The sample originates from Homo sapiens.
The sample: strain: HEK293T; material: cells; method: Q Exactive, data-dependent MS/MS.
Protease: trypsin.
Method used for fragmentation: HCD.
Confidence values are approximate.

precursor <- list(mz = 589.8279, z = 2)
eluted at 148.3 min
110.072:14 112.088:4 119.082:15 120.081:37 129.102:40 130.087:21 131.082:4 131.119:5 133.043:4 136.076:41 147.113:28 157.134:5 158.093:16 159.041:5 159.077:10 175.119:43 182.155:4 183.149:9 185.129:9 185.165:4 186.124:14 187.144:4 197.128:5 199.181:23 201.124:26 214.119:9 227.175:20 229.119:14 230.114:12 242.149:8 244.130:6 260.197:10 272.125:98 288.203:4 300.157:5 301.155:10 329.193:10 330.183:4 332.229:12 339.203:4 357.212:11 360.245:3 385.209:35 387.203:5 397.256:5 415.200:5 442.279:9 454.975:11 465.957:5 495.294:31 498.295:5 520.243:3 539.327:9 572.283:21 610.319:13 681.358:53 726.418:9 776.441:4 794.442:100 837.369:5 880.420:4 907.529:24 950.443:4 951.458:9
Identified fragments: 147.113 [y1 +K], 332.229 [y3 +GK], 495.294 [y4 +Y], 610.319 [y5 +D], 681.358 [y6 +A], 794.442 [y7 +L], 907.529 [y8 +I], 159.041 [b1 +(+43.01)-D], 272.125 [b2 +L], 385.209 [b3 +I], 498.295 [b4 +L], 129.102 [y1-H2O], 130.087 [y1-NH3], 244.130 [a2], 357.212 [a3], 157.134 [internal-LA-CO], 185.129 [internal-LA], 186.124 [internal-GK], 199.181 [internal-LI-CO], 227.175 [internal-LI], 300.157 [internal-LAD], 136.076 [Y immonium]
Interpretation: (+43.01)-DLILADYGKK
Probability: 99%
Theoretical neutral mass: 1177.6343 Da | Precursor error: +5.9 ppm | Share of listed intensity explained: 60% | Backbone bonds with an ion: 8 of 9 | Protein: Pre-mRNA-processing-splicing factor 8 (PRPF8, Q6P2Q9) | Observed mass: 1177.641 Da | Residues the ladder does not order: G8-K9